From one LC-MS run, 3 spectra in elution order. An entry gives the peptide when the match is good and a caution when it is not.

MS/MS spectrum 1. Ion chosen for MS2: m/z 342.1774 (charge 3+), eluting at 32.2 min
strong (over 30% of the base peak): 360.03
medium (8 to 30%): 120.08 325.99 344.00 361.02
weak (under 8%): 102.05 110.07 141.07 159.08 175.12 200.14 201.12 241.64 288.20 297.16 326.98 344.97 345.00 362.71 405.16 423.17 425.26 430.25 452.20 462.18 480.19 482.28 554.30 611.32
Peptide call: GENLEH(cam)LR
Est. probability: 0.35
Peak assignments:
y1+ 175.12
y2+ 288.20
y3+ 482.28
y3++ 241.64
y4+ 611.32
y5++ 362.71
y4-H2O++ 297.16
a2+ 159.08
E immonium 102.05
H immonium 110.07

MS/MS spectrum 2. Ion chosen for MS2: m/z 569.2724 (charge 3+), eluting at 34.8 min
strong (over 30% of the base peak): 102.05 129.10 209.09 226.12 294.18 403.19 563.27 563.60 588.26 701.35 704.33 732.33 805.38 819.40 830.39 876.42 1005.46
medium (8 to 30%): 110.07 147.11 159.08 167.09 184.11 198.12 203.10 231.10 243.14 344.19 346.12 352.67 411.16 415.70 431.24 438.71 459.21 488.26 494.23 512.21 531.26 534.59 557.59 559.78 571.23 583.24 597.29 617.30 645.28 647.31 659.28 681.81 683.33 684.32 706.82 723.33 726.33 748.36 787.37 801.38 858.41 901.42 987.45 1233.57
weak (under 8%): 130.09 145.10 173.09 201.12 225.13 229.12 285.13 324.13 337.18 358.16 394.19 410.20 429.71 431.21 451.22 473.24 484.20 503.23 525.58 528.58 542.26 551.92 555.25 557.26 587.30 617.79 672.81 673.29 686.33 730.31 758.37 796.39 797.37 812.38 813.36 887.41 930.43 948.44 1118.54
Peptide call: NKTEDLEATSE(cam)HFK
Est. probability: 0.40
Close rivals: NKTEDLEATSEH(cam)FK (confidence 0.30)
The site of the modification is ambiguous.
Peak assignments (best match):
y1+ 147.11
y2+ 294.18
y3+ 431.24
y4+ 617.30
y5+ 704.33
y5++ 352.67
y6+ 805.38
y6++ 403.19
y7+ 876.42
y7++ 438.71
y8+ 1005.46
y8++ 503.23
y9+ 1118.54
y9++ 559.78
y10+ 1233.57
y11++ 681.81
y12++ 732.33
y13++ 796.39
y13+++ 531.26
b2+ 243.14
b3+ 344.19
b4+ 473.24
b5+ 588.26
b6+ 701.35
b7+ 830.39
b7++ 415.70
b8+ 901.42
b8++ 451.22
b12++ 706.82
y1-H2O+ 129.10
y1-NH3+ 130.09
y5-H2O+ 686.33
y6-H2O+ 787.37
y6-H2O++ 394.19
y7-H2O+ 858.41
y7-H2O++ 429.71
y8-H2O+ 987.45
y8-H2O++ 494.23
y11-H2O++ 672.81
y11-NH3++ 673.29
y12-H2O++ 723.33
b2-H2O+ 225.13
b2-NH3+ 226.12
b5-NH3+ 571.23
b6-H2O+ 683.33
b6-NH3+ 684.32
b7-H2O+ 812.38
b7-NH3+ 813.36
p-H2O+++ 563.27
p-NH3+++ 563.60
AT-CO internal 145.10
AT internal 173.09
DL-CO internal 201.12
TE-CO internal 203.10
DL internal 229.12
TE internal 231.10
HF internal 285.13
E(cam)H internal 324.13
TED internal 346.12
EDL internal 358.16
SE(cam)H internal 411.16
TEDL internal 459.21
TSE(cam)H internal 512.21
E immonium 102.05
H immonium 110.07

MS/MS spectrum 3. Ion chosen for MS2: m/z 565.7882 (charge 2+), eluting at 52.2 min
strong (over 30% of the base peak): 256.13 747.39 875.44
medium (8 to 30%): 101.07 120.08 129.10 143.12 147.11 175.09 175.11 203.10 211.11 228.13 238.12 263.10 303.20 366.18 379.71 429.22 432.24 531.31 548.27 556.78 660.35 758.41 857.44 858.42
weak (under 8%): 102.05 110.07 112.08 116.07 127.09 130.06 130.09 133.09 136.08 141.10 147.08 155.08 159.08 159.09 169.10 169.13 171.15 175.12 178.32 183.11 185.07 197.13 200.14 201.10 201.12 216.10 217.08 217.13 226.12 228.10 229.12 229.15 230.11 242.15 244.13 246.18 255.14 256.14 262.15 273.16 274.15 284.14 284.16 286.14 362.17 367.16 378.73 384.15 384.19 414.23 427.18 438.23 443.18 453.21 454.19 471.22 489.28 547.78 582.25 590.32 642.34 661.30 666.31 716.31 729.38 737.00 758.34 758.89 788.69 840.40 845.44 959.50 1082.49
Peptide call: (fo)-NLQSEVEGVK
Est. probability: 0.85
Backbone bonds with an ion: 8 of 9
Species: Homo sapiens
Peak assignments:
y1+ 147.11
y2+ 246.18
y3+ 303.20
y4+ 432.24
y5+ 531.31
y6+ 660.35
y7+ 747.39
y8+ 875.44
y8++ 438.23
b2+ 256.13
b3+ 384.19
b4+ 471.22
y1-H2O+ 129.10
y1-NH3+ 130.09
y2-NH3+ 229.15
y4-H2O+ 414.23
y6-H2O+ 642.34
y7-H2O+ 729.38
y8-H2O+ 857.44
y8-NH3+ 858.42
y8-H2O++ 429.22
b2-H2O+ 238.12
b3-H2O+ 366.18
b3-NH3+ 367.16
b4-H2O+ 453.21
b4-NH3+ 454.19
b5-H2O+ 582.25
a2+ 228.13
p-H2O++ 556.78
EV-CO internal 201.12
EV-H2O internal 211.11
QS internal 216.10
SE internal 217.08
EV internal 229.12
LQ internal 242.15
VEG internal 286.14
Q immonium 101.07
E immonium 102.05

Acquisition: The specimen is from Homo sapiens. Proteolysis: trypsin. Data were collected with HCD fragmentation on LTQ Orbitrap.